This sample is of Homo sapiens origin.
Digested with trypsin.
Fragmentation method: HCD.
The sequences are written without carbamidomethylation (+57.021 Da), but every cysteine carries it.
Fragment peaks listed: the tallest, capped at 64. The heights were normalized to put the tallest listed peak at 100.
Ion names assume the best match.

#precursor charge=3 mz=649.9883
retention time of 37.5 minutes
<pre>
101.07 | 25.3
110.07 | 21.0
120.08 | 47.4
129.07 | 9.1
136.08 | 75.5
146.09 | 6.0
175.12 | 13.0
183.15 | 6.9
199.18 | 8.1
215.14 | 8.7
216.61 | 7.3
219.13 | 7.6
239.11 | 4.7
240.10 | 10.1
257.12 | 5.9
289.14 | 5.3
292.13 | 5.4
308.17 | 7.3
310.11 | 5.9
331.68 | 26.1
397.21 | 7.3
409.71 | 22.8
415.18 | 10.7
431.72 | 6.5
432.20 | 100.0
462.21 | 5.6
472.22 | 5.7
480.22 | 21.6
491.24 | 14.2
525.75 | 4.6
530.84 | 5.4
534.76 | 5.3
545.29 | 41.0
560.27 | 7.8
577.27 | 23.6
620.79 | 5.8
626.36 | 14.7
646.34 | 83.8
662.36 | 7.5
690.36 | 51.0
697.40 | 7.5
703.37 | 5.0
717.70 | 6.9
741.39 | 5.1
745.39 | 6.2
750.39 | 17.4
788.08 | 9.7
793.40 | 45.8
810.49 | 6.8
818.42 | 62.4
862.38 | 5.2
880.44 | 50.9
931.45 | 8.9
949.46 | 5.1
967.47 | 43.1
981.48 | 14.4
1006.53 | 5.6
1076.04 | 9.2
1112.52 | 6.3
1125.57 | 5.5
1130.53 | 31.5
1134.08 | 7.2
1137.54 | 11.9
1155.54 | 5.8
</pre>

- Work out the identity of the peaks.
  432.20 -> y3, 646.34 -> y5, 136.08 -> imm. Y, 818.42 -> b8, 690.36 -> b7, 880.44 -> y7, 120.08 -> imm. F, 793.40 -> y6, 967.47 -> y8, 545.29 -> y4, 1130.53 -> y9, 101.07 -> imm. Q, 577.27 -> b6, 409.71 -> b8^2, 480.22 -> b5, 110.07 -> imm. H, 981.48 -> b9, 491.24 -> b9^2, 175.12 -> y1, 1137.54 -> b11-H2O, 415.18 -> y3-NH3, 215.14 -> internal-TL, 662.36 -> a7, 308.17 -> b3, 397.21 -> y6^2, 216.61 -> y3^2, 431.72 -> y7-H2O^2, 1112.52 -> y9-H2O, 310.11 -> internal-HGD, 620.79 -> y10-H2O^2, 1155.54 -> b11, 462.21 -> b5-H2O, 292.13 -> internal-QY, 534.76 -> b10^2, 289.14 -> b6^2, 949.46 -> y8-H2O, 525.75 -> b10-H2O^2

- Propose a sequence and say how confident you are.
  {"VAHGDPIQYSSFTLPCR": "99%"}

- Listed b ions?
  b3, b5, b6, b7, b8, b9, b10 and b11.